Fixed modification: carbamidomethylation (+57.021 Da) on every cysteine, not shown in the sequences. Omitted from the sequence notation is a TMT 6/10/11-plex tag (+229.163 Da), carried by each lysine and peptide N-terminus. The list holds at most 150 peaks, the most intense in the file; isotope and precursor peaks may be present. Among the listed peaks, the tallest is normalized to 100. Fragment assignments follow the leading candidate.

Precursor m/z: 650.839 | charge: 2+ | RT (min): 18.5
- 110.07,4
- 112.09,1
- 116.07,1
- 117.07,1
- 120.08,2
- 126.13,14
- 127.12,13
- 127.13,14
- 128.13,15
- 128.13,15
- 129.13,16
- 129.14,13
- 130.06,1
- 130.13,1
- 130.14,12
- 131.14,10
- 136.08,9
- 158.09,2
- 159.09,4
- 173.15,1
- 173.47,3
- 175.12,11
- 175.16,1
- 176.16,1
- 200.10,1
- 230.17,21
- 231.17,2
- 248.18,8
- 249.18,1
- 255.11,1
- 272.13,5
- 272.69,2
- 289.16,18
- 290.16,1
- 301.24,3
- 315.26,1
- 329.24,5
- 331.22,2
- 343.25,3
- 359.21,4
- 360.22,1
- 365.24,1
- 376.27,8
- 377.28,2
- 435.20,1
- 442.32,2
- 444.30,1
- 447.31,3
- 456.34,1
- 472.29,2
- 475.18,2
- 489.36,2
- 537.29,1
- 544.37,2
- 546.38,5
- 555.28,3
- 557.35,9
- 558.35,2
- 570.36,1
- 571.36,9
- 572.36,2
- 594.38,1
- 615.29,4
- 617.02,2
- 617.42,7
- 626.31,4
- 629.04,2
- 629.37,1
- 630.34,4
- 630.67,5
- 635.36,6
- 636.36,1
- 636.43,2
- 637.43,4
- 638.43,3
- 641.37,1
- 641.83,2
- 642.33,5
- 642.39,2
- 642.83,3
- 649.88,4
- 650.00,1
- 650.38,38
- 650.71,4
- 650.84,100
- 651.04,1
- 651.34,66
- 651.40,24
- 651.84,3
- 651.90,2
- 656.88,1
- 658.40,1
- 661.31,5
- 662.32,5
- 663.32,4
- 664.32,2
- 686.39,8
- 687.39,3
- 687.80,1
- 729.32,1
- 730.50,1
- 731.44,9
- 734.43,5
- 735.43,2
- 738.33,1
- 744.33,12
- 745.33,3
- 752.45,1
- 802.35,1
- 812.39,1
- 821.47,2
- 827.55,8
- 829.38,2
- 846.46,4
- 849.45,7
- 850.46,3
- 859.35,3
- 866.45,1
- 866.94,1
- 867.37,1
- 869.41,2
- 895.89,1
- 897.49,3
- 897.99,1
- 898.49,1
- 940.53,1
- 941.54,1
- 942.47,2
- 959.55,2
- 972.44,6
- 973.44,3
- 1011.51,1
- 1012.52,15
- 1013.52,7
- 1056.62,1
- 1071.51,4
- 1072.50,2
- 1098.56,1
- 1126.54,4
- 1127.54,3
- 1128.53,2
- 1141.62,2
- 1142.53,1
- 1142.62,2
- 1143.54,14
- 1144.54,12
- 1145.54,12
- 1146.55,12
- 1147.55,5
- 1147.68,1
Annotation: 175.12: y1+ | 289.16: y2+ | 615.29: y4+ | 744.33: y5+ | 859.35: y6+ | 972.44: y7+ | 329.24: b1+ | 442.32: b2+ | 557.35: b3+ | 686.39: b4+ | 849.45: b5+ | 1012.52: b6+ | 158.09: y1-NH3+ | 272.13: y2-NH3+ | 435.20: y3-NH3+ | 301.24: a1+ | 658.40: a4+ | 641.83: p-H2O++ | 642.33: p-NH3++ | 650.84: p++ | 112.09: immonium R-NH3 | 136.08: immonium Y | 230.17: intact tag | 126.13: reporter | 127.12: reporter | 127.13: reporter | 128.13: reporter | 128.13: reporter | 129.13: reporter | 129.14: reporter | 130.13: reporter | 130.14: reporter | 131.14: reporter | 231.17: intact tag isotope | 290.16: y2+ isotope | 558.35: b3+ isotope | 642.83: p-NH3++ isotope | 651.34: p++ isotope | 651.84: p++ 2nd isotope | 687.39: b4+ isotope | 745.33: y5+ isotope | 850.46: b5+ isotope | 973.44: y7+ isotope | 1013.52: b6+ isotope
Candidates, best first: {"VIDEYYNR": 0.99}
Chemical formula: C56[13C]4H90N13[15N]O18 | Bonds covered: 7 of 7 | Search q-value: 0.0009 | From protein: Probable kinetochore protein NUF2 (CTHT_0036970, G0S7N6) | Precursor neutral mass: 1299.663 Da

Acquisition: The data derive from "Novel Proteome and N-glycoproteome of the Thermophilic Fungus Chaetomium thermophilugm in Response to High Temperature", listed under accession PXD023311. This sample is of Thermochaetoides thermophila origin. Proteolytic enzyme: trypsin. Fragmentation by HCD; spectra measured on Q Exactive Plus.